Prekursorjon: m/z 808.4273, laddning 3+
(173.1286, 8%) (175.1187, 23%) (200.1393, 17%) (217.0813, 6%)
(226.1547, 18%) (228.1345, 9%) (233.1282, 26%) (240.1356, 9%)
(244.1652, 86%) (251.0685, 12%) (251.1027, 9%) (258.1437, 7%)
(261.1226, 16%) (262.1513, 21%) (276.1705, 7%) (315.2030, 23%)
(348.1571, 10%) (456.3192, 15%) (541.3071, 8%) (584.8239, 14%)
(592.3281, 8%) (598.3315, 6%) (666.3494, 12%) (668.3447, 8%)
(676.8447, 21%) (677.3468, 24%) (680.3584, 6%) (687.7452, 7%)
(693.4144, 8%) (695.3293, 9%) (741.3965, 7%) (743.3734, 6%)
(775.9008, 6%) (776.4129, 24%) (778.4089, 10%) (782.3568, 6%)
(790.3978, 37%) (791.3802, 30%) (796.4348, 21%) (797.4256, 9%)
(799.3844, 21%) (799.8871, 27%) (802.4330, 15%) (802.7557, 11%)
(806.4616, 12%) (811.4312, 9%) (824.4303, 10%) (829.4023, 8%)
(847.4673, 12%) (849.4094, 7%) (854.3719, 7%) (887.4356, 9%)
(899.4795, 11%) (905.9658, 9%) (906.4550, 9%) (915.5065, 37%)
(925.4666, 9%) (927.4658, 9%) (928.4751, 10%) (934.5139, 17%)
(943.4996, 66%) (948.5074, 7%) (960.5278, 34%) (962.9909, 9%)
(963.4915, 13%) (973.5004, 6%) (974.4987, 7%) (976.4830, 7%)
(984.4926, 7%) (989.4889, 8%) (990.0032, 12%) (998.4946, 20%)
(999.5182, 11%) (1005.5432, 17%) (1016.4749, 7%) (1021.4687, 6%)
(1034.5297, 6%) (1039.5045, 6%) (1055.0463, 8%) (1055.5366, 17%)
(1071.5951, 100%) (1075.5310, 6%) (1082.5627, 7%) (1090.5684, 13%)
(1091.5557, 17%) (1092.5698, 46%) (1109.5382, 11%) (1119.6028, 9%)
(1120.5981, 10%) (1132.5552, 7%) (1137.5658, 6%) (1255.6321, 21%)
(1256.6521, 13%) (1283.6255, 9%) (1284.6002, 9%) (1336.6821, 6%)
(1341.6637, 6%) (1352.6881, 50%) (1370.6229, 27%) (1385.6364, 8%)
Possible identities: {"GVLDRGPTFKPYSGTAYNALAPK": 0.99}
Modified residues: none | Molecular formula: C111H171N29O32 | Matched intensity: 55% | Backbone bonds with an ion: 16 of 22 | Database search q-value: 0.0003 | Order taken from the database: G1-R5, P7-T8, P22-K23
Marked peaks:
b10 1071.5951
y2 244.1652
b9 943.4996
y13 1352.6881
y11 1092.5698
a9 915.5065
internal PY-CO 233.1282
y13++ isotope 677.3468
y3 315.2030
y13++ 676.8447
b5-H2O++ 262.1513
y12 1255.6321
b8 796.4348
b19++ 998.4946
y2-H2O 226.1547
y10 1005.5432
internal PY 261.1226
precursor-H2O+++ 802.4330
b11++ 584.8239
b21++ 1090.5684
b18++ isotope 963.4915
b19-NH3++ 990.0032
y8 847.4673
b12++ 666.3494
precursor-NH3+++ 802.7557
b8-H2O 778.4089
b16++ 824.4303
internal PYS 348.1571
internal YS 251.1027
b18++ 962.9909
b17++ 905.9658
b20++ 1055.0463
b5 541.3071
y13-NH3++ 668.3447
b19-H2O++ 989.4889
y9 948.5074
internal FK 276.1705
b6 598.3315
y11-NH3 1075.5310

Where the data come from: Protein digestion was performed with trypsin. Data were collected with HCD fragmentation on Orbitrap Fusion.